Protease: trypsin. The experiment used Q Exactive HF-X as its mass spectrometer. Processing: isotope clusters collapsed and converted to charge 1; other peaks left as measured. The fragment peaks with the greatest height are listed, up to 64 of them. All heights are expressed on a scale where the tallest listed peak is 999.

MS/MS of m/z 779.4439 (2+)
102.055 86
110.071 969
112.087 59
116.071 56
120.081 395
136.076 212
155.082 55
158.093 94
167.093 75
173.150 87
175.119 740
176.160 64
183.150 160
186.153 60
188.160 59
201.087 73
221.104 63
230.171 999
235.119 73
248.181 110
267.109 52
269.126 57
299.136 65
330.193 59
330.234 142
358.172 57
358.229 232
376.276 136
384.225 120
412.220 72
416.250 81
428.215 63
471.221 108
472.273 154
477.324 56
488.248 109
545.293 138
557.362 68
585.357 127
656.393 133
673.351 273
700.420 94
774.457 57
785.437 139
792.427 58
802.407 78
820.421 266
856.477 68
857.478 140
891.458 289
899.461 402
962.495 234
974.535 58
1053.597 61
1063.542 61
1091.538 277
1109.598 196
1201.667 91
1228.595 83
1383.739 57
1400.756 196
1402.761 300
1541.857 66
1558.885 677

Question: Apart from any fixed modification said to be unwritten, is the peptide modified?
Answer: Affirmative: a TMT 6/10/11-plex tag on the N-terminus.

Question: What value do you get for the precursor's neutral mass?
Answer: With 1.00728 as the proton mass, (m/z − 1.00728) × 2 = 1556.873 Da.

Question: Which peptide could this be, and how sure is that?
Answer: [+229.1629]-QNLAEAITLAER, 0.99

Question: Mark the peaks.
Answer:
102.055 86 E immonium
110.071 969 ?
112.087 59 R-NH3 immonium
116.071 56 ?
120.081 395 ?
136.076 212 ?
155.082 55 ?
158.093 94 y1-NH3
167.093 75 ?
173.150 87 ?
175.119 740 y1
176.160 64 ?
183.150 160 ?
186.153 60 ?
188.160 59 ?
201.087 73 ?
221.104 63 ?
230.171 999 whole tag
235.119 73 ?
248.181 110 ?
267.109 52 ?
269.126 57 ?
299.136 65 ?
330.193 59 ?
330.234 142 a1
358.172 57 y3-NH3
358.229 232 b1
376.276 136 ?
384.225 120 ?
412.220 72 ?
416.250 81 ?
428.215 63 ?
471.221 108 ?
472.273 154 b2
477.324 56 ?
488.248 109 ?
545.293 138 ?
557.362 68 a3
585.357 127 b3
656.393 133 b4
673.351 273 ?
700.420 94 ?
774.457 57 ?
785.437 139 b5
792.427 58 ?
802.407 78 ?
820.421 266 ?
856.477 68 b6
857.478 140 ?
891.458 289 ?
899.461 402 ?
962.495 234 ?
974.535 58 ?
1053.597 61 ?
1063.542 61 ?
1091.538 277 ?
1109.598 196 ?
1201.667 91 ?
1228.595 83 ?
1383.739 57 ?
1400.756 196 ?
1402.761 300 ?
1541.857 66 ?
1558.885 677 ?

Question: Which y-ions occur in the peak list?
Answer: y1.

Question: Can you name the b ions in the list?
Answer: b1, b2, b3, b4, b5 and b6.

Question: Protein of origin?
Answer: Golgin subfamily A member 5 (GOLGA5, Q8TBA6), residues 387 to 398.

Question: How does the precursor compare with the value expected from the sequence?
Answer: With a calculated m/z of 779.4435, the error comes to +0.5 ppm.